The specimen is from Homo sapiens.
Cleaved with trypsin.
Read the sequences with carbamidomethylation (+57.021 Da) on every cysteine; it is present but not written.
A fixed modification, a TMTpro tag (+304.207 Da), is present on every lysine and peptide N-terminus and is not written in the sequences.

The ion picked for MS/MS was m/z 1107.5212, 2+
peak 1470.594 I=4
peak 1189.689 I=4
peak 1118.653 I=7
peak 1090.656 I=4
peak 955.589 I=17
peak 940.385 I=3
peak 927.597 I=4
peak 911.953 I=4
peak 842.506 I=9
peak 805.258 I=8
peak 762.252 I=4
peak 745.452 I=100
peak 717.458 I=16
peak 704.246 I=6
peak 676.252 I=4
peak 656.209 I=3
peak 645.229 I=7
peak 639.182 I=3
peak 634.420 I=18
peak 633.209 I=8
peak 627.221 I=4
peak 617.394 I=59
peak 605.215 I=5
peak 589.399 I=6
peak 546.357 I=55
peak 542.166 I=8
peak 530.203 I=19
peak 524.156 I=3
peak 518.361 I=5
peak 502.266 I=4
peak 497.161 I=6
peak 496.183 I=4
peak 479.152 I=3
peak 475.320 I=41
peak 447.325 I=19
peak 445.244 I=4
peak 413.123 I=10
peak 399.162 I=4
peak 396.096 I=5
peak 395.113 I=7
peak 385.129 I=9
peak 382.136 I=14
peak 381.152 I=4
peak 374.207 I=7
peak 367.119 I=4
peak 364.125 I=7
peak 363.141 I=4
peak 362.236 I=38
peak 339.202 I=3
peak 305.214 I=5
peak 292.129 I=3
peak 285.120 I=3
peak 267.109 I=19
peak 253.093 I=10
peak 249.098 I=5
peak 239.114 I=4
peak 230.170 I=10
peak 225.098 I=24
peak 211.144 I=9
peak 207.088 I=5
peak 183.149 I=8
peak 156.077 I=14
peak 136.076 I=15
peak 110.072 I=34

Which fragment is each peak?
530.203 y4+, 645.229 y5+ +N[+0.9840], 805.258 y6+ +C, 362.236 b1+ +G, 475.320 b2+ +I, 546.357 b3+ +A, 617.394 b4+ +A, 745.452 b5+ +Q, 842.506 b6+ +P, 955.589 b7+ +L, 1118.653 b8+ +Y, 1189.689 b9+ +A, 627.221 y5-H2O+, 447.325 a2+, 518.361 a3+, 589.399 a4+, 717.458 a5+, 927.597 a7+, 1090.656 a8+, 183.149 PL-CO internal, 211.144 PL internal, 225.098 N[+0.9840]H-CO internal, 239.114 HE-CO internal, 249.098 HE-H2O internal, 253.093 N[+0.9840]H internal, 267.109 HE internal, 292.129 YAG internal, 339.202 QPL internal, 363.141 HEN-H2O internal, 364.125 N[+0.9840]HE-H2O internal, 374.207 PLY internal, 381.152 HEN internal, 382.136 N[+0.9840]HE internal, 413.123 CN[+0.9840]H internal, 445.244 PLYA internal, 502.266 QPLY internal, 542.166 CN[+0.9840]HE internal, 110.072 immonium H, 136.076 immonium Y, 305.214 whole tag

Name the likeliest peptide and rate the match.
GIAAQPLYAGYCN[+0.9840]HENM
Confidence: 95%

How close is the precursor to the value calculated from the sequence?
By calculation the m/z is 1107.5176, which means an error of +3.3 ppm.